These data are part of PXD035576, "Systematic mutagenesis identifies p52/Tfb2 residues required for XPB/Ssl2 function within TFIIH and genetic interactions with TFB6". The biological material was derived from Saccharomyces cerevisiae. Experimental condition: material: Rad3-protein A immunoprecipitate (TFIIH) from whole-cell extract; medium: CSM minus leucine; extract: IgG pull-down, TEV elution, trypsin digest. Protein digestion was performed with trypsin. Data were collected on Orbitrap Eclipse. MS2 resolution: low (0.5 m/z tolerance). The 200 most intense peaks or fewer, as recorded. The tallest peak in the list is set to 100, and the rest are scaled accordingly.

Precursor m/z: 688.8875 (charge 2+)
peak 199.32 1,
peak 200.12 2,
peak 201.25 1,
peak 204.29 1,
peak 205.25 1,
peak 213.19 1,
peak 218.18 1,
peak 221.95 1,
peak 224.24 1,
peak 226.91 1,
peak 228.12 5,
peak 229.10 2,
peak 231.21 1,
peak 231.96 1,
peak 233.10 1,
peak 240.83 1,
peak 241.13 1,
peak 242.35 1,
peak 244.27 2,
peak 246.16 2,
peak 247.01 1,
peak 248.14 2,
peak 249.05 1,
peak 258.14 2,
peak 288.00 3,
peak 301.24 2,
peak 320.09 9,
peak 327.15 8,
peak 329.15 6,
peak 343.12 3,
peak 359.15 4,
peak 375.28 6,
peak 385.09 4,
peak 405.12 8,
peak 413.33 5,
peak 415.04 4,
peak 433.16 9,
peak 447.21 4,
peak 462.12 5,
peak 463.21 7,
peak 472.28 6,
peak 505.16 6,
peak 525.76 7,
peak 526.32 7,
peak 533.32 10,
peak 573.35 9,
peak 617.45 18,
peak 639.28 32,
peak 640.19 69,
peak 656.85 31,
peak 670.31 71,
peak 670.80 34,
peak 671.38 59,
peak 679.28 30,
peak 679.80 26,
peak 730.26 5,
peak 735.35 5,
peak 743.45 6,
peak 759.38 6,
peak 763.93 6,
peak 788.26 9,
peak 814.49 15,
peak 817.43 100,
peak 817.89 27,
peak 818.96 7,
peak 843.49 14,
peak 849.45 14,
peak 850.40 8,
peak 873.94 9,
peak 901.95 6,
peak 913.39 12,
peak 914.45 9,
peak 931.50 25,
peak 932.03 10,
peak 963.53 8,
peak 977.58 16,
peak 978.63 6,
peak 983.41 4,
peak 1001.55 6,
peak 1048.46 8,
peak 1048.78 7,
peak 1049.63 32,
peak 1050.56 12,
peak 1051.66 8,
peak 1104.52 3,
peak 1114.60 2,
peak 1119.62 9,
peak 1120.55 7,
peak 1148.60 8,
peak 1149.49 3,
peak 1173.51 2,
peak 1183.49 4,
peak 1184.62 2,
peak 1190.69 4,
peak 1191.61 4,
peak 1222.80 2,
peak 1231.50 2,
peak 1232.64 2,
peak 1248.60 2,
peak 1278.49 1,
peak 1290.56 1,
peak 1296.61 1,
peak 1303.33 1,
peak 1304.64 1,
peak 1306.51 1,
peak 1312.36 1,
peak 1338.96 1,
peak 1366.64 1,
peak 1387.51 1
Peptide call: WAAAYATGLLIAR (highly likely)
Molecular formula: C65H101N17O16
Error: -0.6 ppm
Explained intensity: 13%
Cleavages seen: 10 of 12
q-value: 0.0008
Source protein: Large ribosomal subunit protein uL18 (RPL5, P26321)
Residues: 95-107
Taxon: Saccharomyces cerevisiae
Termini: one end was not made by the enzyme
Fragment annotation: 246.16 -> y2, 359.15 -> y3, 472.28 -> y4, 743.45 -> y7, 814.49 -> y8, 977.58 -> y9, 1048.46 -> y10, 1119.62 -> y11, 1190.69 -> y12, 258.14 -> b2, 329.15 -> b3, 735.35 -> b7, 228.12 -> y2-H2O, 301.24 -> a3, 679.80 -> precursor-H2O++, 978.63 -> y9 13C, 1120.55 -> y11 13C